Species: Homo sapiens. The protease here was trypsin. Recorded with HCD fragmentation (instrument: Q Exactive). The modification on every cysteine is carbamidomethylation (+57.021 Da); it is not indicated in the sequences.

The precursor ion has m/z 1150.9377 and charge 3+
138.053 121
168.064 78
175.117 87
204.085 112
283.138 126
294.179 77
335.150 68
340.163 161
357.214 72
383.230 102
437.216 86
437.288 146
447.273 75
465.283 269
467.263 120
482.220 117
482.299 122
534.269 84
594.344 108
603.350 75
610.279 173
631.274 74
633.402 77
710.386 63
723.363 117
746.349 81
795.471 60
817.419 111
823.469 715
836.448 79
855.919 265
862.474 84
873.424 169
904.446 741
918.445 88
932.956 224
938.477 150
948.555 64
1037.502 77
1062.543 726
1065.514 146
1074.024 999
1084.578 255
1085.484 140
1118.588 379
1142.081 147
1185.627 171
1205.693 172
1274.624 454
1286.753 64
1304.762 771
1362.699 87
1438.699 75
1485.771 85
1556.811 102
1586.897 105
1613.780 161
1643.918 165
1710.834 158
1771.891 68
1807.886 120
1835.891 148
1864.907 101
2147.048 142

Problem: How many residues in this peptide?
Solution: 33 amino acid residues.

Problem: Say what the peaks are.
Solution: 175.117 = y_1, 335.150 = y_2, 482.220 = y_3, 610.279 = y_4, 723.363 = y_5, 836.448 = y_6, 1062.543 = y_8, 1274.624 = y_10, 1613.780 = y_14, 1710.834 = y_15, 855.919 = y_15 2+, 1807.886 = y_16, 904.446 = y_16 2+, 1864.907 = y_17, 932.956 = y_17 2+, 2147.048 = y_20, 1074.024 = y_20 2+, 357.214 = b_3, 710.386 = b_7, 823.469 = b_8, 1205.693 = b_12, 603.350 = b_12 2+, 1304.762 = b_13, 1586.897 = b_16, 1643.918 = b_17, 1065.514 = y_20-NH3 2+, 1362.699 = y_26-NH3 2+, 594.344 = b_12-H2O 2+, 1286.753 = b_13-H2O, 862.474 = b_18-NH3 2+, 795.471 = a_8, 340.163 = int PGQG, 383.230 = int PLTA, 437.216 = int PGQGP, 467.263 = int PGQAI, 482.299 = int PLTAV, 534.269 = int PGQGPP

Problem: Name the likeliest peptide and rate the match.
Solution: KVEPGQAIPLTAVPGQGPPPGGQPDPELLQFCR (prob. 0.99)

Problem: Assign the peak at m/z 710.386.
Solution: At m/z 710.386 the ion is b_7, which denotes the first 7 residues (KVEPGQA), charge 1+.

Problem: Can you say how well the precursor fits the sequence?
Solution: The deviation from the calculated m/z of 1150.9328 is +4.3 ppm.

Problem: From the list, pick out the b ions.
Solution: b3, b7, b8, b12, b13, b16 and b17.

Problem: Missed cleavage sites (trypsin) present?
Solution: Yes; the enzyme missed 1, after K1.